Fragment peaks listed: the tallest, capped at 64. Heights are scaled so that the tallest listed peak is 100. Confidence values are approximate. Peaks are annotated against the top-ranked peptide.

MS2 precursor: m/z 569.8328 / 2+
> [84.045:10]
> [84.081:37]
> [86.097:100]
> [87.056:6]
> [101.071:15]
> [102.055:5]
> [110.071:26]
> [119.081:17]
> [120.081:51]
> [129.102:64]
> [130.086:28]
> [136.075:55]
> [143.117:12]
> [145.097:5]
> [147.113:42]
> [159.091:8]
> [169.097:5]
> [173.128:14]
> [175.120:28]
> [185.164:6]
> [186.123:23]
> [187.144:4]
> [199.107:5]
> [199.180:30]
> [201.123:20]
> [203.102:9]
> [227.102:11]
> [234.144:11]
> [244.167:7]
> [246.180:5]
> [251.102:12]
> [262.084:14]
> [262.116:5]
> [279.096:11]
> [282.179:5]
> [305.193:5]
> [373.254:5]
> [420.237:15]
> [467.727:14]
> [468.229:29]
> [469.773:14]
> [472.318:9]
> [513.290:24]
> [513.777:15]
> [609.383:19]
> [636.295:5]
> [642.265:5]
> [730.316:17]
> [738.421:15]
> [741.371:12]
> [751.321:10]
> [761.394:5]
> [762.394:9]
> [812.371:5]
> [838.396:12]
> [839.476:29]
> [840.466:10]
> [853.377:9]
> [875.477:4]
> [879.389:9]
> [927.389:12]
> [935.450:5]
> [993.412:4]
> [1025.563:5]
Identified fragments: 86.097 = immonium L/I | 839.476 = y7 | 175.120 = y1 | 110.071 = immonium H | 513.290 = y9 2+ | 201.123 = b2 | 609.383 = y5 | 420.237 = y7 2+ | 738.421 = y6 | 469.773 = y8 2+ | 173.128 = a2 | 84.045 = immonium E-H2O | 472.318 = y4 | 373.254 = y3 | 282.179 = b3-H2O | 102.055 = immonium E | 305.193 = y5 2+ | 1025.563 = y9
Shortlist: {"LSVTEHVVVR": 0.99}
Elemental formula: C50H87N15O15 | Calculated monoisotopic mass: 1137.6506 Da | Bond coverage: 8 of 9 | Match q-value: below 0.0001 | Protein: RING-type E3 ubiquitin transferase (100114179, A0A7M7G0V8) | Protein's organism: Nasonia vitripennis | Residues whose order the peaks leave open: none

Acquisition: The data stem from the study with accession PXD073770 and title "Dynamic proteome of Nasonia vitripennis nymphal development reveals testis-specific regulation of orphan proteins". Source organism: Nasonia vitripennis. The protease used was trypsin. Measured on Q Exactive HF.